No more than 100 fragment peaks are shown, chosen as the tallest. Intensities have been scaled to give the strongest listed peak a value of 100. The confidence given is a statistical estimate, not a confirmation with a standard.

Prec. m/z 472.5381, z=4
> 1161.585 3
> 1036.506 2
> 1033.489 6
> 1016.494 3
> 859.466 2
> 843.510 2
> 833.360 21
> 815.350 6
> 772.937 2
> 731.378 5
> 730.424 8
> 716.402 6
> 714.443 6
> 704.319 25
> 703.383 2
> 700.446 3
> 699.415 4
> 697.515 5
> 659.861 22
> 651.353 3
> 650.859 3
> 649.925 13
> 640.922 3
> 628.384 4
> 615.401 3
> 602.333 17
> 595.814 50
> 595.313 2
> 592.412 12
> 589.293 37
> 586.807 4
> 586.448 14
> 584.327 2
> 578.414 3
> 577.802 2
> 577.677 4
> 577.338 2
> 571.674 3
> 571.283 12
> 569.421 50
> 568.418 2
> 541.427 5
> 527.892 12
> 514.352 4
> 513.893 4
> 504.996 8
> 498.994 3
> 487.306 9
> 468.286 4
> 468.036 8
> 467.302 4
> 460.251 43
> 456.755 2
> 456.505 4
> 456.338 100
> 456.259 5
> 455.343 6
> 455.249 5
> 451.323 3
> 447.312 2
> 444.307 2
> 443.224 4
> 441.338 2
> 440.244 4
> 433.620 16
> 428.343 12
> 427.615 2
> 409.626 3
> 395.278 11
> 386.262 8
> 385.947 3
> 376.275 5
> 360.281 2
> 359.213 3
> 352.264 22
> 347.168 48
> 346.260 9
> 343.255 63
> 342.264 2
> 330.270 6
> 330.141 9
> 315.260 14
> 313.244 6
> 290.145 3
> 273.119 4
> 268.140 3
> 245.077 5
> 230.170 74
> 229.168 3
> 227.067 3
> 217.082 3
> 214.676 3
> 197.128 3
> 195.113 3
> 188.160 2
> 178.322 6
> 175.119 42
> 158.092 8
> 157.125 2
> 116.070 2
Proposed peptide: LILK(tmt)K(tmt)EDELGDR
Probability: 0.99
Next best: nothing close
PTMs: a TMT 6/10/11-plex tag on K4 and a TMT 6/10/11-plex tag on K5
Molecular formula: C78[13C]8H149N19[15N]2O25
Calculated mass: 1886.1243 Da
Mass error: -0.5 ppm
Explained intensity: 53%
Backbone bonds with an ion: 8 of 11
Protein's organism: Homo sapiens
Measured neutral mass: 1886.123 Da
Residues whose order the peaks leave open: L1-K4
Peak assignments: y1-NH3 = 158.092, y1 = 175.119, internal-ED-CO = 217.082, internal-ED-H2O = 227.067, tag ion = 230.170, internal-ED = 245.077, y2-NH3 = 273.119, y2 = 290.145, y3-NH3 = 330.141, y3 = 347.168, b5+++ = 352.264, b6+++ = 395.278, b7+++ = 433.620, y4-NH3 = 443.224, y4 = 460.251, prec-H2O++++ = 468.036, prec-NH3++++ = 468.286, internal-K(tmt)E = 487.306, b5++ = 527.892, y5-H2O = 571.283, b11+++ = 571.674, internal-K(tmt)ED-H2O = 584.327, y8-H2O++ = 586.807, y5 = 589.293, b6++ = 592.412, y8++ = 595.814, internal-K(tmt)ED = 602.333, b7-H2O++ = 640.922, b7++ = 649.925, b4 = 697.515, y6 = 704.319, b8++ = 714.443, internal-K(tmt)EDE = 731.378, y7-H2O = 815.350, y7 = 833.360

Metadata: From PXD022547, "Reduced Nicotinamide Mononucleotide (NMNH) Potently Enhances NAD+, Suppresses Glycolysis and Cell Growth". The sample under study is from Homo sapiens. Sample details: material: cultured cells. Cleavage enzyme: trypsin. The fragmentation method was HCD, and the measurements were made on Orbitrap Fusion Lumos.